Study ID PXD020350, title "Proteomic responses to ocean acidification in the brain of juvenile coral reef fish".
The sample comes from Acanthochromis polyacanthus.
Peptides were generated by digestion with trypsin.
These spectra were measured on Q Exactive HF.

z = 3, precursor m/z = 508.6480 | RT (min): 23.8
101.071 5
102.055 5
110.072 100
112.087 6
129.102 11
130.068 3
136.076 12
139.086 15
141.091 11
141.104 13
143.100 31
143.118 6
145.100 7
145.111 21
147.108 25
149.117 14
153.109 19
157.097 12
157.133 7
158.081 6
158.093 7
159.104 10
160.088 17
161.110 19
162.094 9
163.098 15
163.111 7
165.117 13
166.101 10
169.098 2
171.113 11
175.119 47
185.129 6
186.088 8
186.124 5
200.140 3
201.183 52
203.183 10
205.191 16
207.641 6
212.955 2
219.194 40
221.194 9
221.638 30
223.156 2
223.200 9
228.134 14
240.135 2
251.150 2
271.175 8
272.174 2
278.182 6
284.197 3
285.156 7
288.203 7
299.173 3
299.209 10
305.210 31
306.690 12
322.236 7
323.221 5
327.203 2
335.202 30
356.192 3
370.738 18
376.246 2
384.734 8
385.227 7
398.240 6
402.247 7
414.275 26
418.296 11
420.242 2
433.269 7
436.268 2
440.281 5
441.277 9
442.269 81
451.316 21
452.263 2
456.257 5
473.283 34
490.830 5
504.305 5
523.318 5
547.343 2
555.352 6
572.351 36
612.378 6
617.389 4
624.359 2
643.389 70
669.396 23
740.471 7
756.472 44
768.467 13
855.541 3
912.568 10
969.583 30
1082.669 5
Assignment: (itraq8)-HLGGVLAVANIR
Conf.: 99%
Competing matches: nothing close
Theoretical neutral mass: 1522.9250 Da; Error: -1.9 ppm; Intensity explained: 59%; Backbone bonds with an ion: 11 of 11; Order taken from the database: none
What each peak is: imm H = 110.072, imm R-NH3 = 112.087, internal-GV-CO = 129.102, internal-LG-CO = 143.118, internal-GV = 157.097, internal-LA-CO = 157.133, y1-NH3 = 158.093, internal-LG = 171.113, y1 = 175.119, internal-LA = 185.129, internal-AN = 186.088, internal-NI-CO = 200.140, b1++ = 221.638, internal-NI = 228.134, y2-NH3 = 271.175, b2++ = 278.182, internal-VLA = 284.197, internal-VAN = 285.156, y2 = 288.203, internal-ANI = 299.173, whole tag = 305.210, b3++ = 306.690, internal-LGGV = 327.203, b4++ = 335.202, internal-AVAN = 356.192, b5++ = 384.734, internal-VANI = 398.240, y3 = 402.247, a1 = 414.275, b6++ = 441.277, b1 = 442.269, y4-NH3 = 456.257, y4 = 473.283, b2 = 555.352, y5 = 572.351, b3 = 612.378, y6 = 643.389, b4 = 669.396, a5 = 740.471, y7 = 756.472, b5 = 768.467, y8 = 855.541, y9 = 912.568, y10 = 969.583, y11 = 1082.669